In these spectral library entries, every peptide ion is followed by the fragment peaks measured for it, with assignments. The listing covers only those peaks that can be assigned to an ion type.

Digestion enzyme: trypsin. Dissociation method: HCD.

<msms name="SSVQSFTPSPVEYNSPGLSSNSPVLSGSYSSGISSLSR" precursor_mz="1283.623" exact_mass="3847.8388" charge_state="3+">
<data>
<peak mz="175.119" RelativeIntensity="34" assignment="y_1"/>
<peak mz="256.129" RelativeIntensity="30" assignment="b_3-H2O"/>
<peak mz="262.150" RelativeIntensity="20" assignment="y_2"/>
<peak mz="402.197" RelativeIntensity="16" assignment="b_4"/>
<peak mz="549.299" RelativeIntensity="46" assignment="y_5"/>
<peak mz="618.284" RelativeIntensity="18" assignment="b_6-H2O"/>
<peak mz="636.298" RelativeIntensity="16" assignment="b_6"/>
<peak mz="719.333" RelativeIntensity="30" assignment="b_7-H2O"/>
<peak mz="719.402" RelativeIntensity="26" assignment="y_7"/>
<peak mz="737.346" RelativeIntensity="33" assignment="b_7"/>
<peak mz="798.909" RelativeIntensity="15" assignment="y_16++"/>
<peak mz="806.436" RelativeIntensity="19" assignment="y_8"/>
<peak mz="842.426" RelativeIntensity="17" assignment="y_17++"/>
<peak mz="893.466" RelativeIntensity="45" assignment="y_9"/>
<peak mz="921.424" RelativeIntensity="20" assignment="b_9"/>
<peak mz="1056.526" RelativeIntensity="31" assignment="y_10"/>
<peak mz="1120.063" RelativeIntensity="62" assignment="y_23++"/>
<peak mz="1200.582" RelativeIntensity="61" assignment="y_12"/>
<peak mz="1277.942" RelativeIntensity="28" assignment="parent-NH3+++"/>
<peak mz="1287.619" RelativeIntensity="100" assignment="y_13"/>
<peak mz="1302.128" RelativeIntensity="19" assignment="y_26++"/>
<peak mz="1400.698" RelativeIntensity="48" assignment="y_14"/>
<peak mz="1409.673" RelativeIntensity="19" assignment="b_13"/>
<peak mz="1464.722" RelativeIntensity="18" assignment="y_29++"/>
<peak mz="1556.746" RelativeIntensity="51" assignment="y_31++"/>
<peak mz="1596.826" RelativeIntensity="47" assignment="y_16"/>
<peak mz="1884.911" RelativeIntensity="18" assignment="y_19"/>
</data>
</msms>
Match confidence: 99%

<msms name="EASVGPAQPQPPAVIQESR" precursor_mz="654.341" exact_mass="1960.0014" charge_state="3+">
<data>
<peak mz="155.081" RelativeIntensity="11" assignment="GP internal"/>
<peak mz="159.112" RelativeIntensity="4" assignment="SV-CO internal"/>
<peak mz="169.097" RelativeIntensity="8" assignment="PA internal"/>
<peak mz="173.092" RelativeIntensity="8" assignment="a_2"/>
<peak mz="175.118" RelativeIntensity="5" assignment="y_1"/>
<peak mz="183.076" RelativeIntensity="7" assignment="b_2-H2O"/>
<peak mz="187.108" RelativeIntensity="4" assignment="SV internal"/>
<peak mz="189.087" RelativeIntensity="6" assignment="ES-CO internal"/>
<peak mz="198.124" RelativeIntensity="9" assignment="QP-CO internal"/>
<peak mz="201.087" RelativeIntensity="6" assignment="b_2"/>
<peak mz="217.082" RelativeIntensity="7" assignment="ES internal"/>
<peak mz="226.118" RelativeIntensity="50" assignment="QP internal"/>
<peak mz="244.128" RelativeIntensity="4" assignment="SVG internal"/>
<peak mz="262.151" RelativeIntensity="8" assignment="y_2"/>
<peak mz="266.149" RelativeIntensity="3" assignment="PPA internal"/>
<peak mz="268.166" RelativeIntensity="5" assignment="PAV internal"/>
<peak mz="270.108" RelativeIntensity="11" assignment="b_3-H2O"/>
<peak mz="288.118" RelativeIntensity="8" assignment="b_3"/>
<peak mz="297.155" RelativeIntensity="18" assignment="PAQ internal"/>
<peak mz="315.165" RelativeIntensity="3" assignment="ASVG internal"/>
<peak mz="323.172" RelativeIntensity="8" assignment="PQP internal"/>
<peak mz="341.181" RelativeIntensity="6" assignment="SVGP internal"/>
<peak mz="354.176" RelativeIntensity="20" assignment="QPQ internal"/>
<peak mz="365.218" RelativeIntensity="9" assignment="PPAV internal"/>
<peak mz="369.177" RelativeIntensity="11" assignment="b_4-H2O"/>
<peak mz="387.187" RelativeIntensity="5" assignment="b_4"/>
<peak mz="391.194" RelativeIntensity="4" assignment="y_3"/>
<peak mz="426.197" RelativeIntensity="10" assignment="b_5-H2O"/>
<peak mz="444.208" RelativeIntensity="5" assignment="b_5"/>
<peak mz="450.249" RelativeIntensity="9" assignment="y_8++"/>
<peak mz="498.776" RelativeIntensity="100" assignment="y_9++"/>
<peak mz="519.251" RelativeIntensity="7" assignment="y_4"/>
<peak mz="594.282" RelativeIntensity="6" assignment="b_7-H2O"/>
<peak mz="611.332" RelativeIntensity="26" assignment="y_11++"/>
<peak mz="632.336" RelativeIntensity="10" assignment="y_5"/>
<peak mz="722.346" RelativeIntensity="7" assignment="b_8-H2O"/>
<peak mz="731.406" RelativeIntensity="7" assignment="y_6"/>
<peak mz="740.357" RelativeIntensity="26" assignment="b_8"/>
<peak mz="759.405" RelativeIntensity="5" assignment="y_14++"/>
<peak mz="787.916" RelativeIntensity="11" assignment="y_15++"/>
<peak mz="802.441" RelativeIntensity="10" assignment="y_7"/>
<peak mz="819.397" RelativeIntensity="6" assignment="b_9-H2O"/>
<peak mz="899.493" RelativeIntensity="38" assignment="y_8"/>
<peak mz="965.465" RelativeIntensity="17" assignment="b_10"/>
<peak mz="979.522" RelativeIntensity="6" assignment="y_9-NH3"/>
<peak mz="996.545" RelativeIntensity="93" assignment="y_9"/>
<peak mz="1221.658" RelativeIntensity="21" assignment="y_11"/>
</data>
</msms>
Match confidence: 99%